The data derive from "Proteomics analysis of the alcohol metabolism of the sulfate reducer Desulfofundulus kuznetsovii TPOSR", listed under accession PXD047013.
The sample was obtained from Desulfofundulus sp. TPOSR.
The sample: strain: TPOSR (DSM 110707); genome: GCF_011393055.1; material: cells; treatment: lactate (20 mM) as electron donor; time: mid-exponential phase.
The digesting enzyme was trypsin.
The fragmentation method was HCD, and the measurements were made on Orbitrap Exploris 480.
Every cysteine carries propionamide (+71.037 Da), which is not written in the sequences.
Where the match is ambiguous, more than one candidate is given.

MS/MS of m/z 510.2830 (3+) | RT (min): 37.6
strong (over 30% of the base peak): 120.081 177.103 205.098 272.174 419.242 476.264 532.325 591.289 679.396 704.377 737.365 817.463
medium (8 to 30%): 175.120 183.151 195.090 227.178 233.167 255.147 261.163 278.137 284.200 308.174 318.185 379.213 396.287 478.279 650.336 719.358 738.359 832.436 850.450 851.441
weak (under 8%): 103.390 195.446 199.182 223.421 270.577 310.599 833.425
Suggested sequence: GHLAVGDSLFLFPR
Confidence in the match: very strong
Modified residues: none
Molecular formula: C72H109N19O18
From protein: Lipooligosaccharide transport system ATP-binding protein (SAMN02745219_02049, A0A1M6HMP5)
Protein positions: 267-280
Measured neutral mass: 1527.827 Da
Interpreted peaks:
mz,ion
175.12,y1
272.17,y2
419.24,y3
532.33,y4
679.40,y5
195.09,b2
308.17,b3
379.21,b4
478.28,b5
650.34,b7
737.37,b8
850.45,b9
255.15,y2-NH3
719.36,b8-H2O
832.44,b9-H2O
233.17,int(LF-CO)
261.16,int(LF)
284.20,int(LAV)
120.08,imm. F